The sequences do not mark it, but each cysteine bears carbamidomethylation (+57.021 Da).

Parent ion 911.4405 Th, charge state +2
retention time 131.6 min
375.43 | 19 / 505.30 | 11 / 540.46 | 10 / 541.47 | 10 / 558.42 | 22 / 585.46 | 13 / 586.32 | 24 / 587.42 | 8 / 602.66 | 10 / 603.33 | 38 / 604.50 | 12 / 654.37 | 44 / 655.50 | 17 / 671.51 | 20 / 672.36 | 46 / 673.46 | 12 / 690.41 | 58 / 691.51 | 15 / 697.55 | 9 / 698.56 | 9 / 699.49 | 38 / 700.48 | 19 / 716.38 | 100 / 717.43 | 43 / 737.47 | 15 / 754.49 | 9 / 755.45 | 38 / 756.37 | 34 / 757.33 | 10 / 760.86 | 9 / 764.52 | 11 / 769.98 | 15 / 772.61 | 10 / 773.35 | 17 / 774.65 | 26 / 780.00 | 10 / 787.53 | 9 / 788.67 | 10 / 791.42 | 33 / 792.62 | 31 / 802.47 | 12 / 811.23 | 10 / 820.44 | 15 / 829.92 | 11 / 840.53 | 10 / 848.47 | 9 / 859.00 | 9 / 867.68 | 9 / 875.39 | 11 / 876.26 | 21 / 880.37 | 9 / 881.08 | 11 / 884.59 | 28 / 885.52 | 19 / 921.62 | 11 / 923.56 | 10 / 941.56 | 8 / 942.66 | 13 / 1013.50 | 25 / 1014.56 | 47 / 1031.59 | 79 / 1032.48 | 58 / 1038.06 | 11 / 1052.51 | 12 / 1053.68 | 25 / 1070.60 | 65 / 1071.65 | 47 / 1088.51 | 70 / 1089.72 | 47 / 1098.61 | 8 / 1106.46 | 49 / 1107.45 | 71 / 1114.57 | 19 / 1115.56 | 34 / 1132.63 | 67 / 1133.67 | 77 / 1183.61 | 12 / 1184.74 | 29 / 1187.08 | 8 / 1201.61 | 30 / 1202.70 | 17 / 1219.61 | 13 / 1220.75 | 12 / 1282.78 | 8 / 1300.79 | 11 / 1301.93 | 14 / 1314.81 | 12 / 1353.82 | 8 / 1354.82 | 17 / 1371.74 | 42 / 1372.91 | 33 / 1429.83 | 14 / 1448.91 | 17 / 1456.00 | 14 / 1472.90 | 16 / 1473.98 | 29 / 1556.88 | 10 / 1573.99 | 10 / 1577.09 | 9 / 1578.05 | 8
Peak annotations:
716.38: b6
1031.59: b9
1132.63: b10
690.41: y7
1032.48: b9 iso1
1106.46: y11
1014.56: b9-NH3
717.43: b6 iso1
1371.74: b13
755.45: b7-H2O
603.33: b5
699.49: b6-NH3
1115.56: b10-NH3
791.42: y8
1372.91: b13 iso1
884.59: b8-H2O
1013.50: b9-H2O
586.32: b5-NH3
700.48: b6-NH3 iso1
1114.57: b10-H2O
773.35: b7 or y8-H2O
1472.90: b14
691.51: y7 iso1
1219.61: y12
1220.75: y12 iso1
604.50: b5 iso1
1300.79: b12
1556.88: b15-NH3
587.42: b5-NH3 iso1
Candidate sequences:
1. NLFDLLGEETPAATTTE, probability 0.99
PTMs: none
Monoisotopic mass: 1820.8680 Da
Intensity explained: 42%
Backbone bonds with an ion: 7 of 16
Source protein: Ribosome-associated protein oga1 (oga1, O42914)
Taxon: Schizosaccharomyces pombe
Measured neutral mass: 1820.866 Da
Stretches of unproven order: N1-L5, G7-E9, P11-A12, T15-E17

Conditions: This sample is of Schizosaccharomyces pombe OY26 origin. Conditions of this sample: strain: oy26; material: whole cell lysate; extract: in-gel digest with GluC. The digesting enzyme was Glu-C. Measured on LTQ Orbitrap Elite (CID). Fragment m/z values are accurate only to about 0.5.